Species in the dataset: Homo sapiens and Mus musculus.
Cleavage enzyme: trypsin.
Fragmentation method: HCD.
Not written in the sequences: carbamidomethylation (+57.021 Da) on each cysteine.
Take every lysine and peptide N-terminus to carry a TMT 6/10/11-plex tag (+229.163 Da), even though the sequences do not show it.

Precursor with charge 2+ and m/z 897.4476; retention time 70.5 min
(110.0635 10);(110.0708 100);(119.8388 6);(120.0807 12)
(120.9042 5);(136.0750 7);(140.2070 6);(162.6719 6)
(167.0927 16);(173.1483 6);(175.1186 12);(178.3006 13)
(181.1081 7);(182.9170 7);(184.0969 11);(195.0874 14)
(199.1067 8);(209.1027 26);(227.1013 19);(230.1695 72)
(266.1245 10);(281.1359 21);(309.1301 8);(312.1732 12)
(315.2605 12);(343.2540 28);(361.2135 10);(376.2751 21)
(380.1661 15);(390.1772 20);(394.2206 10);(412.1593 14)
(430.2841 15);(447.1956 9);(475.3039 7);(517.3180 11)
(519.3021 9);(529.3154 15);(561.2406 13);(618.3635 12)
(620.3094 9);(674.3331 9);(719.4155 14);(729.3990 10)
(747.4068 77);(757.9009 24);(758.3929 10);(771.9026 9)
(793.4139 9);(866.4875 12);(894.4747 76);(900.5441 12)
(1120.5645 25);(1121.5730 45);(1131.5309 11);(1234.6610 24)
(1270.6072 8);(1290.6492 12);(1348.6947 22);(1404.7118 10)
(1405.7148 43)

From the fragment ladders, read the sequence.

A precursor at m/z 897.4476 with charge 2+ means a neutral mass of 1792.881 Da.

y fragments, read from the C-terminus, starting with one water and one proton (19.018):
y? 390.1772: +371.1594 = residues left unassigned
y? 447.1956: +57.0184 = G
y? 561.2406: +114.0450 = a gap consistent with N, or G + G
y? 674.3331: +113.0925 = L/I
From the last y ion to the whole peptide (MH+): 1119.55 = residues left unassigned

b fragments, read from the N-terminus, starting with one proton (1.007):
b1 343.2540: +342.2467 = L/I with the terminal +229.16
b2 430.2841: +87.0301 = S
b3 517.3180: +87.0339 = S
b4 618.3635: +101.0455 = T
b5 747.4068: +129.0433 = E
b6 894.4747: +147.0679 = F
b8 1120.5645: +226.0898 = maybe E + P; order not shown
b? 1404.7118: +284.1473 = maybe F + H, or Q + R; order not shown
From the last b ion to the whole peptide (MH+, less water): 371.17 = residues left unassigned

The steps fix LSSTEF{226.0898}L{114.0450}G{371.1594}, where a mass stands for residues that they leave open. L = Leu or Ile.

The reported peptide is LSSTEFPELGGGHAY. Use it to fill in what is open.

- PE: calculated 226.095, observed 226.0898
- GG: calculated 114.043, observed 114.0450
- HAY: calculated 371.159, observed 371.1594
Total: 1792.883 Da calculated, 1792.881 Da from the precursor.

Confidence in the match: 0.99
Peak assignments: 110.0708 is immonium H; 747.4068 is b5; 894.4747 is b6; 230.1695 is cleaved tag; 343.2540 is b1; 209.1027 is internal-HA; 1120.5645 is b8; 390.1772 is y3; 227.1013 is internal-PE; 167.0927 is internal-GH-CO; 430.2841 is b2; 719.4155 is a5; 195.0874 is internal-GH; 561.2406 is y6; 618.3635 is b4; 120.0807 is immonium F; 315.2605 is a1; 517.3180 is b3; 729.3990 is b5-H2O; 1404.7118 is b12; 266.1245 is internal-GHA; 447.1956 is y4; 674.3331 is y7; 199.1067 is internal-PE-CO; 309.1301 is internal-GGGH; 136.0750 is immonium Y; 181.1081 is internal-HA-CO